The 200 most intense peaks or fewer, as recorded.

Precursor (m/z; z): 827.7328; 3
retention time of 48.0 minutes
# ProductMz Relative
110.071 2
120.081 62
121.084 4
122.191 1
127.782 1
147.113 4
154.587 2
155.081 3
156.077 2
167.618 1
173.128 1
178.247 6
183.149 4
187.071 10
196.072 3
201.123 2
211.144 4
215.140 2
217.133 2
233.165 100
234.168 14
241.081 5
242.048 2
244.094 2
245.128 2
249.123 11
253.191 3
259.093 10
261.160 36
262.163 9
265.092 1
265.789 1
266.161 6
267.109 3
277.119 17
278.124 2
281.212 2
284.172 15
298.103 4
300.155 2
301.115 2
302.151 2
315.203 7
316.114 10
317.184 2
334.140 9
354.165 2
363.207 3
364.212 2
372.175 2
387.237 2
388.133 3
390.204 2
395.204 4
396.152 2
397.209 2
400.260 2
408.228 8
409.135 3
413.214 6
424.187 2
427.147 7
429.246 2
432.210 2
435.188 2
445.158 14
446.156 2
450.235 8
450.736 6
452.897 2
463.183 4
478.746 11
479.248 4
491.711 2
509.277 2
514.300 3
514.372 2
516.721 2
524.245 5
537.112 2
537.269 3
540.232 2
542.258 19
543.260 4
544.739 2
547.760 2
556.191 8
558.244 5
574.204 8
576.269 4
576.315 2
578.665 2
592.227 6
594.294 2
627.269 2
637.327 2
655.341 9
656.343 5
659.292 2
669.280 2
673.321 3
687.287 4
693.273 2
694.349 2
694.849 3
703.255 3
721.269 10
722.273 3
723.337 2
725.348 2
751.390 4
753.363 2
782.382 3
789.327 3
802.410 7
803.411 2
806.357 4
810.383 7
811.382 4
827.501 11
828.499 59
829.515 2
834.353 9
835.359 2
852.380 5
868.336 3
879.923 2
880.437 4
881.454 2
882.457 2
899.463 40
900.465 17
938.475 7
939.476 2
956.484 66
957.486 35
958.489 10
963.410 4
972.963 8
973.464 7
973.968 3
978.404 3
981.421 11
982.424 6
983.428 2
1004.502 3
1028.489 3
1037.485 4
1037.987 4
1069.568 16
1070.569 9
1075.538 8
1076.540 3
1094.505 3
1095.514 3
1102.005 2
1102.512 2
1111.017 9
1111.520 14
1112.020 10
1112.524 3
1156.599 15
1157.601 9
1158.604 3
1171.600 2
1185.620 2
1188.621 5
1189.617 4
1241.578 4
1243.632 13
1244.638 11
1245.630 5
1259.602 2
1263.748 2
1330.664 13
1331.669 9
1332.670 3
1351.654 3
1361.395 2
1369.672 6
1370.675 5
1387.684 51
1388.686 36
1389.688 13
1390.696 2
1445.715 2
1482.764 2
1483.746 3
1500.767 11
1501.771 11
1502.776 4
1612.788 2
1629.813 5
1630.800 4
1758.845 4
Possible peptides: {"FIFEGEEEIGSSSLGPFIEEHK": "99%"}
Modified residues: none
Formula: C113H165N25O38
Calculated monoisotopic mass: 2480.1747 Da
Precursor mass error: +0.7 ppm
Bond coverage: 20 of 21
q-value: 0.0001
Residues whose order the peaks leave open: F1-I2
Peaks accounted for: 147.113 (y1) | 284.172 (y2) | 413.214 (y3) | 542.258 (y4) | 655.341 (y5) | 802.410 (y6) | 899.463 (y7) | 450.235 (y7²⁺) | 956.484 (y8) | 478.746 (y8²⁺) | 1069.568 (y9) | 1156.599 (y10) | 1243.632 (y11) | 1330.664 (y12) | 1387.684 (y13) | 694.349 (y13²⁺) | 1500.767 (y14) | 1629.813 (y15) | 1758.845 (y16) | 972.963 (y18²⁺) | 1037.485 (y19²⁺) | 1111.017 (y20²⁺) | 261.160 (b2) | 408.228 (b3) | 537.269 (b4) | 594.294 (b5) | 723.337 (b6) | 852.380 (b7) | 981.421 (b8) | 1094.505 (b9) | 266.161 (y2-H2O) | 395.204 (y3-H2O) | 524.245 (y4-H2O) | 637.327 (y5-H2O) | 881.454 (y7-H2O) | 938.475 (y8-H2O) | 1369.672 (y13-H2O) | 1482.764 (y14-H2O) | 1483.746 (y14-NH3) | 1612.788 (y15-NH3) | 1028.489 (y19-H2O²⁺) | 1102.005 (y20-H2O²⁺) | 963.410 (b8-H2O) | 233.165 (a2) | 509.277 (a4) | 155.081 (int GP) | 173.128 (int SL-CO) | 187.071 (int EG) | 201.123 (int SL) | 217.133 (int PF-CO) | 241.081 (int EE-H2O) | 245.128 (int PF) | 249.123 (int FE-CO) | 259.093 (int EE) | 267.109 (int EH) | 277.119 (int FE) | 298.103 (int EGE-H2O) | 300.155 (int EIG) | 302.151 (int GPF) | 316.114 (int EGE) | 334.140 (int FEG) | 354.165 (int EEI-H2O) | 372.175 (int EEI) | 388.133 (int EEE) | 390.204 (int IFE) | 396.152 (int EEH) | 445.158 (int EGEE) | 463.183 (int FEGE) | 110.071 (immonium H) | 120.081 (immonium F) | 121.084 (immonium F iso1) | 234.168 (a2 iso1) | 262.163 (b2 iso1) | 278.124 (int FE iso1) | 450.736 (y7²⁺ iso1) | 479.248 (y8²⁺ iso1) | 543.260 (y4 iso1) | 656.343 (y5 iso1) | 694.849 (y13²⁺ iso1) | 803.411 (y6 iso1) | 882.457 (y7-H2O iso1) | 900.465 (y7 iso1) | 939.476 (y8-H2O iso1) | 957.486 (y8 iso1) | 958.489 (y8 iso2) | 973.464 (y18²⁺ iso1) | 973.968 (y18²⁺ iso2) | 982.424 (b8 iso1) | 983.428 (b8 iso2) | 1037.987 (y19²⁺ iso1) | 1070.569 (y9 iso1) | 1095.514 (b9 iso1) | 1102.512 (y20-H2O²⁺ iso1) | 1111.520 (y20²⁺ iso1) | 1112.020 (y20²⁺ iso2) | 1112.524 (y20²⁺ iso3) | 1157.601 (y10 iso1) | 1158.604 (y10 iso2) | 1244.638 (y11 iso1) | 1245.630 (y11 iso2) | 1331.669 (y12 iso1) | 1332.670 (y12 iso2) | 1370.675 (y13-H2O iso1) | 1388.686 (y13 iso1) | 1389.688 (y13 iso2) | 1390.696 (y13 iso3) | 1501.771 (y14 iso1) | 1502.776 (y14 iso2)

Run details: Sample organism: Prevotella intermedia ATCC 25611 = DSM 20706. Recorded for this sample: strain: ATCC 25611. Proteolytic enzyme: trypsin. For these measurements the instrument was Orbitrap Fusion Lumos.